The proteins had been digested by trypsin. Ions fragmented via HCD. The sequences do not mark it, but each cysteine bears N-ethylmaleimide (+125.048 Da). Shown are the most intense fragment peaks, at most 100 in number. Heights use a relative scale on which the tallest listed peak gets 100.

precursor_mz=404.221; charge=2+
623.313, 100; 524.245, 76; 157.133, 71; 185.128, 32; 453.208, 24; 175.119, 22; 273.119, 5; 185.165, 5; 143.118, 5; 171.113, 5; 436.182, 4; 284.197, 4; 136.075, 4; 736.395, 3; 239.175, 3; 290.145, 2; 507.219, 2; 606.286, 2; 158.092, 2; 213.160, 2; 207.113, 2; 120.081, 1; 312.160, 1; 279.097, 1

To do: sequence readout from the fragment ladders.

The precursor ion (m/z 404.221, charge 2+) has a neutral mass of 806.427 Da.

Beginning at water plus a proton (19.018), read the y ions from the C-terminus:
y1 175.119: +156.101 = R
y2 290.145: +115.026 = D
y3 453.208: +163.063 = Y
y4 524.245: +71.037 = A
y5 623.313: +99.068 = V
y6 736.395: +113.082 = L/I
The last y ion falls 71.04 short of MH+, which corresponds to A

Start at 1.007 (a proton) and follow the b series from the N-terminus:
b2 185.128: +184.121 = a mass that would fit A + L/I
b3 284.197: +99.069 = V

It matches ALVAYDR, which is 806.429 Da by calculation. Telling L from I takes more than these masses.

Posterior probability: 99%
Assigned peaks: {"136.075": "Imm-Y", "143.118": "VA-CO internal", "157.133": "a2", "158.092": "y1-NH3", "171.113": "VA internal", "175.119": "y1", "185.128": "b2", "185.165": "LV-CO internal", "213.160": "LV internal", "273.119": "y2-NH3", "279.097": "YD internal", "284.197": "b3", "290.145": "y2", "312.160": "y5^2+", "436.182": "y3-NH3", "453.208": "y3", "507.219": "y4-NH3", "524.245": "y4", "606.286": "y5-NH3", "623.313": "y5", "736.395": "y6"}